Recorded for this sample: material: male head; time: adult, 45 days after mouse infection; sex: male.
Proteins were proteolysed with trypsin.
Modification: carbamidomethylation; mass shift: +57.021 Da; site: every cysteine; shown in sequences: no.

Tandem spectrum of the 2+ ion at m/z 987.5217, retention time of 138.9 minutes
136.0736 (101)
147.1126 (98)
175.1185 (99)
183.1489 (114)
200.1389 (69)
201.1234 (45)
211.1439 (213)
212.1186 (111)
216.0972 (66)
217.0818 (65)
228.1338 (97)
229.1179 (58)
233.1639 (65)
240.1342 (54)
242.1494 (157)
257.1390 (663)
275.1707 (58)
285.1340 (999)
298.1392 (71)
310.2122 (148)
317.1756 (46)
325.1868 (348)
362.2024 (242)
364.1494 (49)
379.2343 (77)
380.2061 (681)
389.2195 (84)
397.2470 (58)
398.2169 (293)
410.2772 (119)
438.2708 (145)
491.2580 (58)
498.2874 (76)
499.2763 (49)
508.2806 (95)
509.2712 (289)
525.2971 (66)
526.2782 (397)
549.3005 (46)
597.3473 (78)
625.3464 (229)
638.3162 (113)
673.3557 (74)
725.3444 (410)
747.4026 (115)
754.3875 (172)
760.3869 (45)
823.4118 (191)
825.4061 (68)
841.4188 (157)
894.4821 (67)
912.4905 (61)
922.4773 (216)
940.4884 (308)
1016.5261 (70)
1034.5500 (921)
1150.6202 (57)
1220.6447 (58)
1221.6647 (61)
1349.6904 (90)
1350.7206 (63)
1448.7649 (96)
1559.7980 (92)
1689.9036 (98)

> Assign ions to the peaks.
* 147.1126 = y1
* 183.1489 = internal PL-CO
* 200.1389 = internal QV-CO
* 201.1234 = internal VE-CO
* 211.1439 = internal PL
* 216.0972 = internal SQ
* 217.0818 = internal ES
* 228.1338 = internal QV
* 229.1179 = internal VE
* 242.1494 = internal IQ
* 257.1390 = a2
* 275.1707 = y2
* 285.1340 = b2
* 310.2122 = internal VPL
* 362.2024 = y3
* 364.1494 = internal SEF
* 380.2061 = b3-H2O
* 389.2195 = internal FIQ
* 397.2470 = internal SVPL
* 398.2169 = b3
* 491.2580 = y4-H2O
* 509.2712 = y4
* 526.2782 = b4
* 597.3473 = a5
* 625.3464 = b5
* 638.3162 = y5
* 673.3557 = internal PLVSEF
* 725.3444 = y6
* 754.3875 = b6
* 823.4118 = b7-H2O
* 841.4188 = b7
* 912.4905 = a8
* 922.4773 = b8-H2O
* 940.4884 = b8
* 1034.5500 = y9
* 1150.6202 = b10
* 1220.6447 = y11
* 1349.6904 = y12
* 1448.7649 = y13
* 1559.7980 = y14-NH3
* 1689.9036 = y15

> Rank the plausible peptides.
HFIQVESVPLVSEFSQK (firm, 99%)

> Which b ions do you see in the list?
b2, b3, b4, b5, b6, b7, b8 and b10.

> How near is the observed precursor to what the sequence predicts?
Referenced to the computed m/z of 987.5202, the error is +1.5 ppm.

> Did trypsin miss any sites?
No.